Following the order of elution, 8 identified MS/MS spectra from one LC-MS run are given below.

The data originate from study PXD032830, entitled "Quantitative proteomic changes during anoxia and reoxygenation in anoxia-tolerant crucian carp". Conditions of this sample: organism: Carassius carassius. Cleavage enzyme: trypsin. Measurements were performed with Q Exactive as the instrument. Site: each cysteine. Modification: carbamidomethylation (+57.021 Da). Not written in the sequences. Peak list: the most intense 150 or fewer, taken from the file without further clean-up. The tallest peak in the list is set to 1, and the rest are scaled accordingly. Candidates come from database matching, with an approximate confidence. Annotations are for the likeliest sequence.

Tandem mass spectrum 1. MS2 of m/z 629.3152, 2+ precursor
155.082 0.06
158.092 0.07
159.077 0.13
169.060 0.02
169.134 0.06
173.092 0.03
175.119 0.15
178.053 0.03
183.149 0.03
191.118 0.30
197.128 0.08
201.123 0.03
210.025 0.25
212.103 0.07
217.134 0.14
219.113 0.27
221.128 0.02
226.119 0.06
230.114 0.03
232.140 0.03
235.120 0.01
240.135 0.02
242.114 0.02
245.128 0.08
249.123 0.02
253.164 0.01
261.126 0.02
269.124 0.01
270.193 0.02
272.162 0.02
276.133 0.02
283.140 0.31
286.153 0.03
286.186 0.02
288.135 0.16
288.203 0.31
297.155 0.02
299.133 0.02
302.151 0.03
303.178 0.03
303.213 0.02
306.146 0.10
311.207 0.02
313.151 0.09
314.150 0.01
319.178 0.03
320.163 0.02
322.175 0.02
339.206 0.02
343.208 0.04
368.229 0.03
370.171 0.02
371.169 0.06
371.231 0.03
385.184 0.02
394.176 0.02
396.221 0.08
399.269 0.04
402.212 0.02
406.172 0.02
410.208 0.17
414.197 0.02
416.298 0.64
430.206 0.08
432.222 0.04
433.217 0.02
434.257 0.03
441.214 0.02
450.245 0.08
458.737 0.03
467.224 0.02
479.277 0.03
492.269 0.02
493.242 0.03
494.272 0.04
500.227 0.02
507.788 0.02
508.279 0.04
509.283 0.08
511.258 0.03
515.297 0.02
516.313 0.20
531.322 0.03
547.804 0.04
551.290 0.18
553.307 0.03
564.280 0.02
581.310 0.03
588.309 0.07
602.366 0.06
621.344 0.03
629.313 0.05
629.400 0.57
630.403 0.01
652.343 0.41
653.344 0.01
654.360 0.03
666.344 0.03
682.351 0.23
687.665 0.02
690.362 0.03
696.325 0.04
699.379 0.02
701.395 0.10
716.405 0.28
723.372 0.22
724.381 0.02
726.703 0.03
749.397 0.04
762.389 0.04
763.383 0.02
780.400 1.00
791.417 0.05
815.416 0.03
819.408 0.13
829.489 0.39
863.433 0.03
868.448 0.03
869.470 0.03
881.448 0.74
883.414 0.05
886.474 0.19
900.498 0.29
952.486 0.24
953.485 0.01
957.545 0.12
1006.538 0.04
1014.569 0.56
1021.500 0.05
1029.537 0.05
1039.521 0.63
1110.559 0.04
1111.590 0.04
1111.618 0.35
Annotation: 175.119 = y1 +R; 232.140 = y2 +G; 303.178 = y3 +A; 450.245 = y4 +F; 551.290 = y5 +T; 652.343 = y6 +T; 723.372 = y7 +A; 780.400 = y8 +G; 881.448 = y9 +T; 952.486 = y10 +A; 1039.521 = y11 +S; 1110.559 = y12 +A; 219.113 = b2 +FA; 306.146 = b3 +S; 158.092 = y1-NH3; 286.153 = y3-NH3; 433.217 = y4-NH3; 762.389 = y8-H2O; 763.383 = y8-NH3; 863.433 = y9-H2O; 432.222 = y9-H2O²⁺; 1021.500 = y11-H2O; 511.258 = y11-H2O²⁺; 288.135 = b3-H2O; 191.118 = a2; 629.313 = precursor²⁺; 155.082 = internal AT-H2O; 159.077 = internal AS; 173.092 = internal AT; 212.103 = internal ASA-H2O; 221.128 = internal TF-CO; 230.114 = internal ASA; 249.123 = internal TF; 276.133 = internal FAG; 320.163 = internal TFA; 653.344 = y6 13C; 724.381 = y7 13C; 953.485 = y10 13C
Candidate peptides:
1) FASATGATTFAGR (secure, 99%)
Elemental formula: C55H84N16O18
Monoisotopic mass: 1256.6149 Da
Error: +0.7 ppm
Cleavages seen: 12 of 12
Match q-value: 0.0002
Probable second peptide in the scan: FPGQLNADLRK (2+), giving 245.128 = b2; 302.151 = b3; 303.213 = y2; 416.298 = y3; 430.206 = b4; 531.322 = y4; 602.366 = y5; 716.405 = y6; 829.489 = y7; 957.545 = y8; 1014.569 = y9; 1111.618 = y10

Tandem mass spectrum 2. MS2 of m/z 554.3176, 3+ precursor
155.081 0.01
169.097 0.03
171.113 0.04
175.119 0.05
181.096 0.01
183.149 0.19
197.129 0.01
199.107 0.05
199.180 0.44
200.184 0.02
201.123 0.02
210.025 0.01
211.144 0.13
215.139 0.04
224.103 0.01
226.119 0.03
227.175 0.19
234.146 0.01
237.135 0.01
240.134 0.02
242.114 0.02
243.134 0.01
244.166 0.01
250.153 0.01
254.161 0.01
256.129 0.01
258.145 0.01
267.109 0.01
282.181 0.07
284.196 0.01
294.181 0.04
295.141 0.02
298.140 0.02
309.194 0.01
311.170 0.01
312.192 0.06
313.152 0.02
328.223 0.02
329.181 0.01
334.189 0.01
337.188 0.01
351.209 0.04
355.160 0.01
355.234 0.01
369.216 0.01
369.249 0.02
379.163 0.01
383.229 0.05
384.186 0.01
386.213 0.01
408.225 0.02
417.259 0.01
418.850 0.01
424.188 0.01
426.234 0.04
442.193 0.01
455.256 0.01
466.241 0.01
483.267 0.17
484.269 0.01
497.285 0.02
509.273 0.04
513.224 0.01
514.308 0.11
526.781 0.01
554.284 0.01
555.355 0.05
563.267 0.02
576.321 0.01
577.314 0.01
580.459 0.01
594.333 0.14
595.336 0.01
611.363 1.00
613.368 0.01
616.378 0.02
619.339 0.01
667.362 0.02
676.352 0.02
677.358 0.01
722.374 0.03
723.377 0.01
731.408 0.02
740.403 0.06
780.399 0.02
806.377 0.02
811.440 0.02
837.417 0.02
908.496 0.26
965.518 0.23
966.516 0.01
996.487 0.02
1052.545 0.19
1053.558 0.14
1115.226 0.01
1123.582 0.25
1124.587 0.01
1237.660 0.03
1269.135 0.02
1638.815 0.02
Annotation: 417.259 = y3 +RNK; 514.308 = y4 +P; 611.363 = y5 +P; 740.403 = y6 +E; 811.440 = y7 +A; 908.496 = y8 +P; 965.518 = y9 +G; 483.267 = y9²⁺; 1052.545 = y10 +S; 526.781 = y10²⁺; 1123.582 = y11 +A; 667.362 = y13²⁺ +PL; 227.175 = b2 +LI; 328.223 = b3 +T; 497.285 = y4-NH3; 594.333 = y5-NH3; 199.180 = a2; 155.081 = internal GP; 169.097 = internal PA; 171.113 = internal TP-CO; 181.096 = internal TP-H2O; 183.149 = internal PL-CO; 197.129 = internal IT-H2O; 199.107 = internal TP; 211.144 = internal PL; 215.139 = internal IT; 224.103 = internal SGP-H2O; 226.119 = internal GPA; 242.114 = internal SGP; 254.161 = internal PR; 282.181 = internal PLA; 294.181 = internal ITP-H2O; 298.140 = internal PAE; 312.192 = internal ITP; 313.152 = internal ASGP; 329.181 = internal LASG; 355.160 = internal GPAE; 369.216 = internal PLAS; 383.229 = internal TPLA; 426.234 = internal PLASG; 200.184 = a2 13C; 595.336 = y5-NH3 13C; 966.516 = y9 13C; 1124.587 = y11 13C
Candidate peptides:
1) LITPLASGPAEPPRNK (secure, 99%)
Elemental formula: C74H125N21O22
Monoisotopic mass: 1659.9308 Da
Error: +0.1 ppm
Cleavages seen: 11 of 15
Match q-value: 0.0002

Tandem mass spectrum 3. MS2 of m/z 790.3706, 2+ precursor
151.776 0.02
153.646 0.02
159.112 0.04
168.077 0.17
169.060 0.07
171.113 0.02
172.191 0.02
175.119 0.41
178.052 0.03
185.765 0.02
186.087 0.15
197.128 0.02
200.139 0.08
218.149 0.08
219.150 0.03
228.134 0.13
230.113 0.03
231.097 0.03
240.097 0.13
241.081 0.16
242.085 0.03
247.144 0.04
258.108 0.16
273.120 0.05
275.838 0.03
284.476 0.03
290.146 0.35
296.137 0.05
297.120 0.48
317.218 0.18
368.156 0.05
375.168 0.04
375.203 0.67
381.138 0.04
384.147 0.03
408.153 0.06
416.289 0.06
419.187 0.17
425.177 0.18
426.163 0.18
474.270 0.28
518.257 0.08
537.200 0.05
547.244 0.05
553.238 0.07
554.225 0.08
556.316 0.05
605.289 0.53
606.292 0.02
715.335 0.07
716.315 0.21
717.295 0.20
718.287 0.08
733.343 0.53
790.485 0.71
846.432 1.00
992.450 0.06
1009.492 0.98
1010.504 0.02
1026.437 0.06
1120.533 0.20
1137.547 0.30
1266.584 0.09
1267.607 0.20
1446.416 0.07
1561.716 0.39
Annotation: 175.119 = y1 +R; 290.146 = y2 +D; 419.187 = y3 +E; 518.257 = y4 +V; 605.289 = y5 +S; 733.343 = y6 +Q; 846.432 = y7 +L; 1009.492 = y8 +Y; 1137.547 = y9 +Q; 1266.584 = y10 +E; 186.087 = b2 +QG; 273.120 = y2-NH3; 715.335 = y6-H2O; 716.315 = y6-NH3; 992.450 = y8-NH3; 1120.533 = y9-NH3; 168.077 = b2-H2O; 169.060 = b2-NH3; 296.137 = b3-H2O; 297.120 = b3-NH3; 425.177 = b4-H2O; 426.163 = b4-NH3; 553.238 = b5-H2O; 554.225 = b5-NH3; 717.295 = b6-NH3; 230.113 = internal QE-CO; 240.097 = internal QE-H2O; 258.108 = internal QE; 606.292 = y5 13C; 1010.504 = y8 13C
Candidate peptides:
1) QGQEQYLQSVEDR (secure, 99%)
Elemental formula: C65H102N20O26
Monoisotopic mass: 1578.7274 Da
Error: -0.5 ppm
Cleavages seen: 11 of 12
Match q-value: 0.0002

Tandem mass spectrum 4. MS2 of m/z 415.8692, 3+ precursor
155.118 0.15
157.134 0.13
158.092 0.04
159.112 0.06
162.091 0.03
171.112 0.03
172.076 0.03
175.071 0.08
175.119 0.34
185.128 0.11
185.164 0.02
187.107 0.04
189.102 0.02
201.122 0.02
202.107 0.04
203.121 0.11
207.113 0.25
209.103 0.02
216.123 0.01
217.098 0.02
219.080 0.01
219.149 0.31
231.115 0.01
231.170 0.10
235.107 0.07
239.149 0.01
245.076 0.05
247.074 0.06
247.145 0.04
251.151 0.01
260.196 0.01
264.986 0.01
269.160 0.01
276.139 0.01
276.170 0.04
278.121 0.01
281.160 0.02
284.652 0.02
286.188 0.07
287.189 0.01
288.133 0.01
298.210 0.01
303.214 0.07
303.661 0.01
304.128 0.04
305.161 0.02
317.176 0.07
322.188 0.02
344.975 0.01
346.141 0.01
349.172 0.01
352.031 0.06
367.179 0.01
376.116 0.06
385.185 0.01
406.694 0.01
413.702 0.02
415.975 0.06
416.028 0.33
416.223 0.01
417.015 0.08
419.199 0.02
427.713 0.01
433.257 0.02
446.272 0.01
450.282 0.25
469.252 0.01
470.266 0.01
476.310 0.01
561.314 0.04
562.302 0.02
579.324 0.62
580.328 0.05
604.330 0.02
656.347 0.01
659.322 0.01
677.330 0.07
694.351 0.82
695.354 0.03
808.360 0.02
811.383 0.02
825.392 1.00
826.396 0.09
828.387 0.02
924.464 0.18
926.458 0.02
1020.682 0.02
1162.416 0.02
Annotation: 175.119 = y1 +R; 303.214 = y2 +K; 450.282 = y3 +F; 579.324 = y4 +E; 694.351 = y5 +D; 825.392 = y6 +M; 924.464 = y7 +V; 175.071 = b2 +SS; 158.092 = y1-NH3; 286.188 = y2-NH3; 433.257 = y3-NH3; 561.314 = y4-H2O; 562.302 = y4-NH3; 281.160 = y4-H2O²⁺; 677.330 = y5-NH3; 808.360 = y6-NH3; 304.128 = b3-H2O; 203.121 = internal VM-CO; 207.113 = internal SF-CO; 217.098 = internal SF-H2O; 219.080 = internal MD-CO; 219.149 = internal FV-CO; 231.115 = internal VM; 235.107 = internal SF; 245.076 = internal DE; 247.074 = internal MD; 247.145 = internal FV; 276.170 = internal FK; 346.141 = internal VMD; 376.116 = internal MDE; 287.189 = y2-NH3 13C; 580.328 = y4 13C; 695.354 = y5 13C; 826.396 = y6 13C
Candidate peptides:
1) SSFVMDEFKR (secure, 99%)
Elemental formula: C55H84N14O17S
Monoisotopic mass: 1244.5860 Da
Error: -0.2 ppm
Cleavages seen: 8 of 9
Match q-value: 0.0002

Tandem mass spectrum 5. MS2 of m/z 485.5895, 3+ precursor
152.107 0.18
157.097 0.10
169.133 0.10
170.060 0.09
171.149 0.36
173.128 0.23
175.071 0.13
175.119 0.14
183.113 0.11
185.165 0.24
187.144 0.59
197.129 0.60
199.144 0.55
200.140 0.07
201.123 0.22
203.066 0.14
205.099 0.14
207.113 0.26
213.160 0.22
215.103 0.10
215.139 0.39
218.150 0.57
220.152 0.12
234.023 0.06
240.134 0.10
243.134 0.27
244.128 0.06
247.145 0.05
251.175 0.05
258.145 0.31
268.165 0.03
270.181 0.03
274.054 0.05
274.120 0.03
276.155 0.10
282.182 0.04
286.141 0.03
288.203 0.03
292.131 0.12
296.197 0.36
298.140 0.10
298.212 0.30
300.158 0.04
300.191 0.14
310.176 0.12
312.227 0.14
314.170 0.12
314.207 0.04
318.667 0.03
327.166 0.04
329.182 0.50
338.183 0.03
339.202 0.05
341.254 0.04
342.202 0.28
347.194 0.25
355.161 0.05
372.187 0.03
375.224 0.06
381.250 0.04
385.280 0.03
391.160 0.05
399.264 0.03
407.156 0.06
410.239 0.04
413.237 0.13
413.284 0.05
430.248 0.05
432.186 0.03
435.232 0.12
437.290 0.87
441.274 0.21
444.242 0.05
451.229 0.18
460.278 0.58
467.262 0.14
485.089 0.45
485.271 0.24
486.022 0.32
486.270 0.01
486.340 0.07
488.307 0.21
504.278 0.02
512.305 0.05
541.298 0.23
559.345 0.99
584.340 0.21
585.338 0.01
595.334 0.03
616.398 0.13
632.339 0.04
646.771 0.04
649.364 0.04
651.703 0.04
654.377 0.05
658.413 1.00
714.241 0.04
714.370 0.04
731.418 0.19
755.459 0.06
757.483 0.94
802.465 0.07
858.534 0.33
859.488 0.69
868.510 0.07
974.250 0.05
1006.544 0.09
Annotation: 276.155 = y2 +EK; 375.224 = y3 +V; 488.307 = y4 +L; 616.398 = y5 +K; 731.418 = y6 +D; 802.465 = y7 +A; 859.488 = y8 +G; 430.248 = y8²⁺; 1006.544 = y9 +F; 247.145 = b2 +FV; 258.145 = y2-H2O; 300.191 = y5-NH3²⁺
Candidate peptides:
1) FVDSFGADKLVEK (probable, 90%)
Elemental formula: C67H103N15O21
Monoisotopic mass: 1453.7453 Da
Error: +0.9 ppm
Cleavages seen: 9 of 12
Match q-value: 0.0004
Probable second peptide in the scan: LTVVVLEAK (2+), giving 215.139 = b2; 218.150 = y2; 314.207 = b3; 347.194 = y3; 460.278 = y4; 559.345 = y5; 658.413 = y6; 757.483 = y7; 858.534 = y8

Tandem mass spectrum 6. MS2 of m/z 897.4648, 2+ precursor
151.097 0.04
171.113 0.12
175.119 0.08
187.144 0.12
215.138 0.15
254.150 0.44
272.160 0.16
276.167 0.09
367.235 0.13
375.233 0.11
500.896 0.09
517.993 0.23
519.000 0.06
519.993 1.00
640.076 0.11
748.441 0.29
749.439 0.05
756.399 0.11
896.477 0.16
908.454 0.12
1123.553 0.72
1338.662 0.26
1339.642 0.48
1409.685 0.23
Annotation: 175.119 = y1 +R; 276.167 = y2 +T; 375.233 = y3 +V; 748.441 = y6 +PLY; 908.454 = y7 +C; 1123.553 = y9 +TN; 1338.662 = y11 +SQ; 1409.685 = y12 +A; 171.113 = b2 +AV; 272.160 = b3 +T; 254.150 = b3-H2O; 367.235 = b4-H2O; 187.144 = internal TI-CO; 215.138 = internal TI; 749.439 = y6 13C
Candidate peptides:
1) AVTIASQTNCPLYVTR (secure, 99%)
Elemental formula: C77H128N22O25S
Monoisotopic mass: 1792.9142 Da
Error: +0.5 ppm
Cleavages seen: 10 of 15
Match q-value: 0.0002

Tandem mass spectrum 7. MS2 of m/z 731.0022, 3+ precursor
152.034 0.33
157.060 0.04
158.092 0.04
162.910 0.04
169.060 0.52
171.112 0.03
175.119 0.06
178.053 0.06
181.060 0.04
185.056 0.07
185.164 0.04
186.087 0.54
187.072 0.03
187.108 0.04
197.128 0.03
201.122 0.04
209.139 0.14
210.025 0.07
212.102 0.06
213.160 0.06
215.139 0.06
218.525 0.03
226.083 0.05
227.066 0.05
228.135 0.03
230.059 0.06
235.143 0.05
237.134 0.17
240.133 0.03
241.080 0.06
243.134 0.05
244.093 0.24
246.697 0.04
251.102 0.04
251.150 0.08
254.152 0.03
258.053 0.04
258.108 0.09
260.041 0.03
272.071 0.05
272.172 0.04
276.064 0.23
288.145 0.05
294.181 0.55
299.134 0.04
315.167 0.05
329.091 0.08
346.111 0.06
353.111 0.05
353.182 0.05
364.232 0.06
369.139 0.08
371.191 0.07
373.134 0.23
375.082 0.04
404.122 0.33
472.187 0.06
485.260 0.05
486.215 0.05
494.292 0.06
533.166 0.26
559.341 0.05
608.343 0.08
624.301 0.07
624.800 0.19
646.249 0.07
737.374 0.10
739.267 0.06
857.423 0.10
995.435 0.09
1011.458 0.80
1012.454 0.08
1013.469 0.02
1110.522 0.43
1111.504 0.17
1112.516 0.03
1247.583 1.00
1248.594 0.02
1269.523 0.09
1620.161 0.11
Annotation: 294.181 = y2 +FK; 494.292 = y4 +SL; 608.343 = y5 +N; 737.374 = y6 +E; 1011.458 = y8 +CN; 1110.522 = y9 +V; 1247.583 = y10 +H; 624.301 = y10²⁺; 186.087 = b2 +GQ; 346.111 = b3 +C; 857.423 = y14-NH3²⁺; 169.060 = b2-NH3; 329.091 = b3-NH3; 158.092 = a2; 201.122 = internal SL; 209.139 = internal HV-CO; 215.139 = internal EL-CO; 237.134 = internal HV; 243.134 = internal EL; 244.093 = internal DQ; 251.150 = internal IH; 258.108 = internal QE; 276.064 = internal CD; 315.167 = internal NSL; 353.182 = internal QEL-H2O; 364.232 = internal LIH; 371.191 = internal QEL; 373.134 = internal DQE; 404.122 = internal QCD; 486.215 = internal DQEL; 533.166 = internal CDQE; 1012.454 = y8 13C; 1248.594 = y10 13C
Candidate peptides:
1) GQCDQELIHVCNENSLFK (secure, 99%)
Elemental formula: C91H143N27O32S2
Monoisotopic mass: 2189.9834 Da
Error: +0.6 ppm
Cleavages seen: 9 of 17
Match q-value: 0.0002

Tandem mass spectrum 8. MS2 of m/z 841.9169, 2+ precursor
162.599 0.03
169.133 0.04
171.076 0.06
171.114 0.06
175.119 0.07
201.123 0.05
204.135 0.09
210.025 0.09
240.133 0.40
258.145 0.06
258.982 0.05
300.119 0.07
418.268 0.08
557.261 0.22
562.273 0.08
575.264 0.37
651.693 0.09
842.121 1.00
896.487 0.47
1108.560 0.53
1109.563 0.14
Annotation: 204.135 = y2 +GK; 418.268 = y4 +TI; 896.487 = y8; 1108.560 = y10 +PD; 575.264 = b5; 171.076 = b2-H2O; 300.119 = b3-H2O; 557.261 = b5-H2O; 171.114 = internal IG; 240.133 = internal EK-H2O; 258.145 = internal EK; 1109.563 = y10 13C
Candidate peptides:
1) TSEKEPDPFSFTIGK (probable, 90%)
Elemental formula: C76H115N17O26
Monoisotopic mass: 1681.8199 Da
Error: -0.4 ppm
Cleavages seen: 4 of 14
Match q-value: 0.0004